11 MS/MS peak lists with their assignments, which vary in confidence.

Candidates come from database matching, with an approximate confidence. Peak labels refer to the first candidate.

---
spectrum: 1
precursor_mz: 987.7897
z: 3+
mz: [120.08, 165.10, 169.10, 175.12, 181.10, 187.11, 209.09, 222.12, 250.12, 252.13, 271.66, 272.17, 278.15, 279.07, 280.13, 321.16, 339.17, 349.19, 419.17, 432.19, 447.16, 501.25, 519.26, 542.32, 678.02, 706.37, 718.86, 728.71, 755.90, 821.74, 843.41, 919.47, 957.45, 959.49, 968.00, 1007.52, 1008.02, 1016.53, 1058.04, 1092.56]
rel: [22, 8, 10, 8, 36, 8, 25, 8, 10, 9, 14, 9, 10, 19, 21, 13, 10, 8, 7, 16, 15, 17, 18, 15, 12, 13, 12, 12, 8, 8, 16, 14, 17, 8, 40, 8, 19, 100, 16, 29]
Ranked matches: unassigned

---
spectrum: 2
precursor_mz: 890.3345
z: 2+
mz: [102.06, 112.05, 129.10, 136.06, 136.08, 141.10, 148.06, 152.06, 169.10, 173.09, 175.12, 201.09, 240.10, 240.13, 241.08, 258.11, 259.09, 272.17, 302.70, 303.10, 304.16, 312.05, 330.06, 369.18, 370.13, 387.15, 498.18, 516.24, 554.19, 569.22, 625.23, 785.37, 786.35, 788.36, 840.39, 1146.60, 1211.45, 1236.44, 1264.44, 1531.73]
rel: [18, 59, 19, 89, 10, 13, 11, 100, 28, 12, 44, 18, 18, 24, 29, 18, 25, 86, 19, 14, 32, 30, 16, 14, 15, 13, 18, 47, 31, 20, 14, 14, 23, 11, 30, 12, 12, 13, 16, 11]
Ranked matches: unidentified

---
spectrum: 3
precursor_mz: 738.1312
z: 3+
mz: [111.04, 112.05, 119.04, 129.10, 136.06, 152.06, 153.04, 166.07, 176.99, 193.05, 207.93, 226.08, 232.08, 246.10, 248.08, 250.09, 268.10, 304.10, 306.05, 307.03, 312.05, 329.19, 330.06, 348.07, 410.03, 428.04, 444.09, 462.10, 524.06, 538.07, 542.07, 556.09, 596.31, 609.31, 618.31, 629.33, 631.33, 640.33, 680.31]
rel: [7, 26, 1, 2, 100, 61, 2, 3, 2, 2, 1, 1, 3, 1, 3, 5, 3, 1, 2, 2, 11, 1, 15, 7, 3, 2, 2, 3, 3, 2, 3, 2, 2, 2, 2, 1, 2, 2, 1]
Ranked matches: none found

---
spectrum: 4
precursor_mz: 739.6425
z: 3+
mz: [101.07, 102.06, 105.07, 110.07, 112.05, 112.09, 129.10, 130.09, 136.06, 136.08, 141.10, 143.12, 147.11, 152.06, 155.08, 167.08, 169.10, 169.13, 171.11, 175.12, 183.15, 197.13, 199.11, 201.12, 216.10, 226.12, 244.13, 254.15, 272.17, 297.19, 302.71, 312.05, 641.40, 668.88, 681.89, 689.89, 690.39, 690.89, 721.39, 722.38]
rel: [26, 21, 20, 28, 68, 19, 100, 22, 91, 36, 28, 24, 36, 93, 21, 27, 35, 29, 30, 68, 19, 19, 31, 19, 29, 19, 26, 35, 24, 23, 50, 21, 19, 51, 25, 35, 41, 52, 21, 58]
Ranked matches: none found

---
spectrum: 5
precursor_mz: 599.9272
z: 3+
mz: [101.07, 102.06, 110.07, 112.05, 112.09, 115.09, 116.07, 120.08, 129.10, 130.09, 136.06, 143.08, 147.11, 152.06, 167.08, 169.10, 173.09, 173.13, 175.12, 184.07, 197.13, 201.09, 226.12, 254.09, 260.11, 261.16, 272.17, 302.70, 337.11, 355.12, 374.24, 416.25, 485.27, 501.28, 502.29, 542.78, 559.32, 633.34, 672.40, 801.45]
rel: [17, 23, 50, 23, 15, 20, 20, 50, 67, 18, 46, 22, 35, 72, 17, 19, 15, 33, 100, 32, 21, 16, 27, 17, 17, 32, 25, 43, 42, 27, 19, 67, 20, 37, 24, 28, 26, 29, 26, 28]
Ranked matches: no peptide assigned

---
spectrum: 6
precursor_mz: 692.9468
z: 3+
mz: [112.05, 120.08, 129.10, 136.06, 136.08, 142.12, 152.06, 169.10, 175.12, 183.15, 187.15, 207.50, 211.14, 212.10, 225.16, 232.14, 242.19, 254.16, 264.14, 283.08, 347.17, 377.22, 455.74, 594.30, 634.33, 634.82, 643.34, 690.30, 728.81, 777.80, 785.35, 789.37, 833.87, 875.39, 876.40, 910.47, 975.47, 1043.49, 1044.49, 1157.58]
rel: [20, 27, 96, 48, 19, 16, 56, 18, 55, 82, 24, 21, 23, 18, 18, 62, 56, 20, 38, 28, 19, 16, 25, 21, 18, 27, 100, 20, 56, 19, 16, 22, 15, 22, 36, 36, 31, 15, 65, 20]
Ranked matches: no peptide assigned

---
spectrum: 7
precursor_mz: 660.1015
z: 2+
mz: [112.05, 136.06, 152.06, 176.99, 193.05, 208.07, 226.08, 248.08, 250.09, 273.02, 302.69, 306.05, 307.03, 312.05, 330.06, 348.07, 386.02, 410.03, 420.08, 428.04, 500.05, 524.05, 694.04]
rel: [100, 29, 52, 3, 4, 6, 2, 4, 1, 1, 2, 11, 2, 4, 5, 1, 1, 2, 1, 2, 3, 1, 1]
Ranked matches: no confident match

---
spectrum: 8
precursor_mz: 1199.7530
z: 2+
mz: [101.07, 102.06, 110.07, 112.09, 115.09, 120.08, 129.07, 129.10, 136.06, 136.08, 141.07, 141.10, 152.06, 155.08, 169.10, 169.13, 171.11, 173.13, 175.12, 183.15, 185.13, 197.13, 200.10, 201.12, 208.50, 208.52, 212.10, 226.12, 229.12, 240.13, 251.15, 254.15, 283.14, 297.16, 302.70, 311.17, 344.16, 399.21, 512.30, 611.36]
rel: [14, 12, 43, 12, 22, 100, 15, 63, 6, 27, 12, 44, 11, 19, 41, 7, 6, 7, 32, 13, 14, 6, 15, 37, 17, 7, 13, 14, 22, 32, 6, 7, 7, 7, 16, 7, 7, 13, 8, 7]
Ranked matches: no confident match

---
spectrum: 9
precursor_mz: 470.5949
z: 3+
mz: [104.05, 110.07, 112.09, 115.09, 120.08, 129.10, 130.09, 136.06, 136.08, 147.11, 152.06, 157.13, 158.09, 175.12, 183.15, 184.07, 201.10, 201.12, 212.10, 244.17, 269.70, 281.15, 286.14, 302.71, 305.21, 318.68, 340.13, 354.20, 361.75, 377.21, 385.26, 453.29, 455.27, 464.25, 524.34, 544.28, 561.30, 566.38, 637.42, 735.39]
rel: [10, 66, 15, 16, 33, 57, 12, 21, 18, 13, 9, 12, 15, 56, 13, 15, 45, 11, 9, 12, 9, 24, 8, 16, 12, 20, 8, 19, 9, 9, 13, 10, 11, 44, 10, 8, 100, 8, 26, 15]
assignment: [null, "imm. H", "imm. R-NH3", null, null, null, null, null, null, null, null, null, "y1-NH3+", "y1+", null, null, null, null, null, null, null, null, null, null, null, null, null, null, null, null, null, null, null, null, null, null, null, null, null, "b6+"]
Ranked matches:
  VLQWHAAKTEAR (speculative)
  SVTTQYERLRR via the M+1 peak (speculative)
The fragments do not clearly separate these candidates.

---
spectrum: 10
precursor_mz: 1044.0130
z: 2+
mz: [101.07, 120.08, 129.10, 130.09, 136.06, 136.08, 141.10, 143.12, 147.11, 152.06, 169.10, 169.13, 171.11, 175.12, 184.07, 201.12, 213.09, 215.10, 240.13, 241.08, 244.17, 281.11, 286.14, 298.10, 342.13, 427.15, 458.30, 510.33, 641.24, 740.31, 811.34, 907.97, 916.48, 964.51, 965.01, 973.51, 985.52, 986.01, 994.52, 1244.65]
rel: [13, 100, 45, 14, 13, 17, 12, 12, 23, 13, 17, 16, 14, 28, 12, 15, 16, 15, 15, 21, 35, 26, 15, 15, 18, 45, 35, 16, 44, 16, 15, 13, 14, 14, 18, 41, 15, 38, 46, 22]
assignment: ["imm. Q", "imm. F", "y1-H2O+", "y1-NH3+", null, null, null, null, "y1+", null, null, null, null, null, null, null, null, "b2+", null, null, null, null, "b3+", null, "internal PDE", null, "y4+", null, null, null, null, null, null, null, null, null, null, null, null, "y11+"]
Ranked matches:
  VDATQNDVPDEIQGFPTIK (fair)

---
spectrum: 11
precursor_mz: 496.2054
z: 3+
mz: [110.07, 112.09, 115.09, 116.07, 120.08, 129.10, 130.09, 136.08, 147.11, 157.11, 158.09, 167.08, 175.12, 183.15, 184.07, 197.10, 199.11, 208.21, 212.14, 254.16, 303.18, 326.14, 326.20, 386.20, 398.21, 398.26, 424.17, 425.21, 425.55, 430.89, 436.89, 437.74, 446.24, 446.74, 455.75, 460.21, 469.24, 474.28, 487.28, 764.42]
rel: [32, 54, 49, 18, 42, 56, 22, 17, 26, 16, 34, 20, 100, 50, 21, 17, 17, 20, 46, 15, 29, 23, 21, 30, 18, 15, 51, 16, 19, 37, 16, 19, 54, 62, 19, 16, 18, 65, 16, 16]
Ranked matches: no peptide assigned

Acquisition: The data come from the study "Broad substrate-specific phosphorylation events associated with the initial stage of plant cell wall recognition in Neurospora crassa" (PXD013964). The specimen is from Neurospora crassa. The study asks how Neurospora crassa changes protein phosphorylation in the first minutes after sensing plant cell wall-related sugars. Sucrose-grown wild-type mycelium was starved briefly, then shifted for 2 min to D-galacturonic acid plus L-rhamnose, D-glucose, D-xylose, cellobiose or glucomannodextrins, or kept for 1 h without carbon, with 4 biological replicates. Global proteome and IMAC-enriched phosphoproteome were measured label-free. Cleavage enzyme: trypsin. The peptides were measured on Q Exactive.